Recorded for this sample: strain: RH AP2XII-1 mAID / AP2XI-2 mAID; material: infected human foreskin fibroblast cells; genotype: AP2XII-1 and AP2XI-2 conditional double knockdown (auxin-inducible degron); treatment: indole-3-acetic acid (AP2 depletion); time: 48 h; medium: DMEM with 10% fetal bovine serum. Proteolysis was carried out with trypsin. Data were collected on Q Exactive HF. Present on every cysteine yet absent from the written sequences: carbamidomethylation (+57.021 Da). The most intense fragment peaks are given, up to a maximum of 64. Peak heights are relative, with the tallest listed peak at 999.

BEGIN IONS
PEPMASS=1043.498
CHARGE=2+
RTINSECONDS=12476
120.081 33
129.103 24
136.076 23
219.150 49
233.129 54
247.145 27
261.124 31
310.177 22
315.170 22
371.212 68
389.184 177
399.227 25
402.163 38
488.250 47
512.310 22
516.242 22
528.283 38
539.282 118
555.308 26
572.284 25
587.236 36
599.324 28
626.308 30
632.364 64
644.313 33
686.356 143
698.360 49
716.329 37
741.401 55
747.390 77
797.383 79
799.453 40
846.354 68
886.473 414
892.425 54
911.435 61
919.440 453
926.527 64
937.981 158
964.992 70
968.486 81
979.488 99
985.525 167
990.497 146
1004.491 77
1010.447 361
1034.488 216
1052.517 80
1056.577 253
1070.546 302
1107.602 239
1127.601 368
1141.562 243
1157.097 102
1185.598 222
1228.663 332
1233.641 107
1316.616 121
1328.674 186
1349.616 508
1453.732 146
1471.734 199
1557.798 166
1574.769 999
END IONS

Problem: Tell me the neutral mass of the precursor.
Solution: 2084.981 Da, calculated as (m/z − 1.00728) × 2.

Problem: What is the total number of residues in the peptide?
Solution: 18 amino acid residues.

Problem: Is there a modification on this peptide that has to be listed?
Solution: No, none to report.

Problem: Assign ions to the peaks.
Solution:
886.473 → y7
1127.601 → y10
1228.663 → y11
1056.577 → y9
1034.488 → precursor-18^2+
1471.734 → y13
985.525 → y8
1453.732 → y13-18
686.356 → y5
539.282 → y4
120.081 → imm F
555.308 → y10-18^2+
129.103 → y1-18
136.076 → imm Y
310.177 → y2

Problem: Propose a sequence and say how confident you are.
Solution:
1. GYSCFDQTAAVSLFTQYK	high

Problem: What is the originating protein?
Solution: Uncharacterized protein (BN1205_062110, V4YRJ7, Toxoplasma gondii), residues 1173 to 1190.